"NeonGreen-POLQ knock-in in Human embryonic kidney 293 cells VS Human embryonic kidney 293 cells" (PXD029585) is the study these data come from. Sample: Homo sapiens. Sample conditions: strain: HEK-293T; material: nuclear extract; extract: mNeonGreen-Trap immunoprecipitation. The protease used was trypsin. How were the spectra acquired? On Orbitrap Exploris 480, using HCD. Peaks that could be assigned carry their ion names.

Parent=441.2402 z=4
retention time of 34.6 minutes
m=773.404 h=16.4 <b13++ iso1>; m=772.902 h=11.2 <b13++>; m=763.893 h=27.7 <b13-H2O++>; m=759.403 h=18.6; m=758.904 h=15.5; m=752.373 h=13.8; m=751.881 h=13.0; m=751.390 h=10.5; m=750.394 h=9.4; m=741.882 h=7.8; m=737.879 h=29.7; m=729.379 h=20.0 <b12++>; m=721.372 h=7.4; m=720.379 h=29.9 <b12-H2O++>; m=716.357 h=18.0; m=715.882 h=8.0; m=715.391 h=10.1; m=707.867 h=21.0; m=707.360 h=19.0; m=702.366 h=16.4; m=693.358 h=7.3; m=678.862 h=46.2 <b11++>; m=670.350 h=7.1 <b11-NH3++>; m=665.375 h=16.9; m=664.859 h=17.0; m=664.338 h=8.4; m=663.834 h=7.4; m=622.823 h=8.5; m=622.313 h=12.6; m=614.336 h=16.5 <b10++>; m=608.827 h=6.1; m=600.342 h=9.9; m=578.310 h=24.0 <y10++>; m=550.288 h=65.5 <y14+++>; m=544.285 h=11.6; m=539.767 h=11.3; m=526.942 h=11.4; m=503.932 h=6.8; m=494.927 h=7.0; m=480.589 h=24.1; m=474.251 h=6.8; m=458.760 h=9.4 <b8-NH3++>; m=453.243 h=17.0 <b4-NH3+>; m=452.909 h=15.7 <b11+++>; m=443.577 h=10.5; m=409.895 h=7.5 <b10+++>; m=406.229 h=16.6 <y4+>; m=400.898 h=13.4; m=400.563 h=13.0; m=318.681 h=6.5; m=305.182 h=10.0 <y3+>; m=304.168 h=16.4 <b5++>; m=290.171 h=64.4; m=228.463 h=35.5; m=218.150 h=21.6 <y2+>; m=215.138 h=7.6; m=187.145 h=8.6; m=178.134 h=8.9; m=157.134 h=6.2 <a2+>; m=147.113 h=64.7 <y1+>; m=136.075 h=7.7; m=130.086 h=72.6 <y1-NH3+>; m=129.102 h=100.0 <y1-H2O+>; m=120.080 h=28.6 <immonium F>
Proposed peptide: LAREHGIRFFETSAK [50%]; alternatively IAREHGIRFFETSAK [50%]
Leucine and isoleucine cannot be told apart here.